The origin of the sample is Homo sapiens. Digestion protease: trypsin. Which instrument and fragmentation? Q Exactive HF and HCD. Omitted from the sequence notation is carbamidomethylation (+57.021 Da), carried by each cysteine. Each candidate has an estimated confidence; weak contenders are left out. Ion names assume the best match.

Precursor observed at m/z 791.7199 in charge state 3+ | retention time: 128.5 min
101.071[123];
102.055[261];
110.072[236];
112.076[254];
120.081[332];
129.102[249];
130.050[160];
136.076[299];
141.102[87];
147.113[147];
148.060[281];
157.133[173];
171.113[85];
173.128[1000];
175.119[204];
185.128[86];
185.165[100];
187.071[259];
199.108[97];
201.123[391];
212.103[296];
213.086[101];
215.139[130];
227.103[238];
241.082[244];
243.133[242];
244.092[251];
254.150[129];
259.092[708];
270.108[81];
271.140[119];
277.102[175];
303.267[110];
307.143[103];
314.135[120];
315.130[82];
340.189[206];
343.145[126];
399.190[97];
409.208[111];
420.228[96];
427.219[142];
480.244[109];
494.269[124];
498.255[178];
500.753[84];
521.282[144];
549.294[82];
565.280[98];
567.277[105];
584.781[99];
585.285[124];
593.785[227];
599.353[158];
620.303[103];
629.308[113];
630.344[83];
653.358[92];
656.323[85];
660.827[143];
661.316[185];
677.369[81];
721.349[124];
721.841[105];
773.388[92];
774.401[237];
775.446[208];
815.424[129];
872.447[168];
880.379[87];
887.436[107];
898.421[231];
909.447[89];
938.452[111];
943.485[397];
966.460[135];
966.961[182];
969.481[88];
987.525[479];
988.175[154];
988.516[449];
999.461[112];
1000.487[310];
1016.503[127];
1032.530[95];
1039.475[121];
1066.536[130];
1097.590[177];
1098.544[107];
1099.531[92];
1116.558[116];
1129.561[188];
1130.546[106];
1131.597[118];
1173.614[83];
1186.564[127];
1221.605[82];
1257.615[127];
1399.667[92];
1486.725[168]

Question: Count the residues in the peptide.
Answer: Its length is 24 residues.

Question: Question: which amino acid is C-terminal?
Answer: Glutamate [E].

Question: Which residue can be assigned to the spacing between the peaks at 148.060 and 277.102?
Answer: The gap equals 129.042 and corresponds to glutamate (E), which has a residue mass of 129.043.

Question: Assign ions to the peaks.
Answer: 102.055 is imm. E, 130.050 is y1-18, 148.060 is y1, 244.092 is int(GEG), 259.092 is y2-18, 271.140 is int(GAAA), 277.102 is y2, 314.135 is int(SPE), 315.130 is int(EGAG), 340.189 is int(PEL), 427.219 is int(SPEL), 498.255 is int(PELSA), 500.753 is b10^2, 565.280 is b11^2, 584.781 is b12-18^2, 585.285 is b12-17^2, 593.785 is b12^2, 599.353 is b5, 620.303 is b13-18^2, 629.308 is b13^2, 656.323 is b14-17^2, 815.424 is b7, 872.447 is b8, 887.436 is y8, 943.485 is b9, 1000.487 is b10, 1098.544 is y11-18, 1116.558 is y11, 1129.561 is b11, 1186.564 is b12, 1257.615 is b13, 1399.667 is b15, 1486.725 is b16

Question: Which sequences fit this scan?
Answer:
- RLSLESEGAGEGAAASPELSALEE | firm

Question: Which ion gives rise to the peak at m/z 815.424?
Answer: At m/z 815.424 the ion is b7, which denotes the first 7 residues (RLSLESE), charge 1+.

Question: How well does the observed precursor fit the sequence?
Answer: Calculated m/z: 791.7187; error: +1.5 ppm.

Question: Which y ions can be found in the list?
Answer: y1, y2, y8 and y11.

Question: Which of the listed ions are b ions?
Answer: b5, b7, b8, b9, b10, b11, b12, b13, b15 and b16.